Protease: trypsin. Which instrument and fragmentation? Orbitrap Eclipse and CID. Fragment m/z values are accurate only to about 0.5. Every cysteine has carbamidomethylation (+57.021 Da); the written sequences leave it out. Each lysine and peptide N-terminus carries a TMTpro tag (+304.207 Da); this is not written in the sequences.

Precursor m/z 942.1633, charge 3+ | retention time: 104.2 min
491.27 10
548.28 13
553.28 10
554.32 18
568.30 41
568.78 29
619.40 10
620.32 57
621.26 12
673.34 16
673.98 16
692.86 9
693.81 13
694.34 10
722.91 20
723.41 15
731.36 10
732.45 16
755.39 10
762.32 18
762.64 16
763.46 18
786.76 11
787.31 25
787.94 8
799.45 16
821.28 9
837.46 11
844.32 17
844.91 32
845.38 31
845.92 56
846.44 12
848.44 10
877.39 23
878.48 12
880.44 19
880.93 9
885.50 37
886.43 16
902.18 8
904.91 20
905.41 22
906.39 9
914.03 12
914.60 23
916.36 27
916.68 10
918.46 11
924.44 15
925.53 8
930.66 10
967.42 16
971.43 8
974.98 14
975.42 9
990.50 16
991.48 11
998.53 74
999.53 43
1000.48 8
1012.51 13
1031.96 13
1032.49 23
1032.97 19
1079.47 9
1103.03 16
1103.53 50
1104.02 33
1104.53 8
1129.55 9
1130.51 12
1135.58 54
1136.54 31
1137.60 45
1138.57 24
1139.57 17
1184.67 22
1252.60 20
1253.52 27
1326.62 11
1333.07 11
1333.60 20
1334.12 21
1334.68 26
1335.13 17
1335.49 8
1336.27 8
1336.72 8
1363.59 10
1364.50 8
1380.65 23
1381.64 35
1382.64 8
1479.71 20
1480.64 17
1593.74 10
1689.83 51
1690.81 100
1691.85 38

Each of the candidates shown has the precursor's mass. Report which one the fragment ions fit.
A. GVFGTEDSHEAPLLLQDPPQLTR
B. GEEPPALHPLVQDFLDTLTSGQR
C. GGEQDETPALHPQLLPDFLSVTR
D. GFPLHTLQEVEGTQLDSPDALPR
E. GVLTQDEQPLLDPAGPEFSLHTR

Best fit: B
How many b and y ions match? 3 for A, 26 for B, 7 for C, 3 for D and 2 for E.

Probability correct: 0.99
Ion assignments:
m/z 491.27: b2
m/z 548.28: y5
m/z 568.30: b8²⁺
m/z 620.32: b3
m/z 621.26: b3 isotope
m/z 673.34: b10²⁺
m/z 722.91: b11²⁺
m/z 762.32: y7
m/z 844.91: b13²⁺
m/z 845.92: y15²⁺
m/z 877.39: y8
m/z 878.48: y8 isotope
m/z 885.50: b6
m/z 886.43: b6 isotope
m/z 914.03: y16²⁺
m/z 918.46: b14²⁺
m/z 974.98: b15²⁺
m/z 990.50: y9
m/z 991.48: y9 isotope
m/z 998.53: b7
m/z 999.53: b7 isotope
m/z 1032.49: b16²⁺
m/z 1103.53: y20²⁺
m/z 1135.58: b8
m/z 1136.54: b8 isotope
m/z 1137.60: y10
m/z 1138.57: y10 isotope
m/z 1252.60: y11
m/z 1380.65: y12
m/z 1479.71: y13
m/z 1480.64: y13 isotope
m/z 1689.83: y15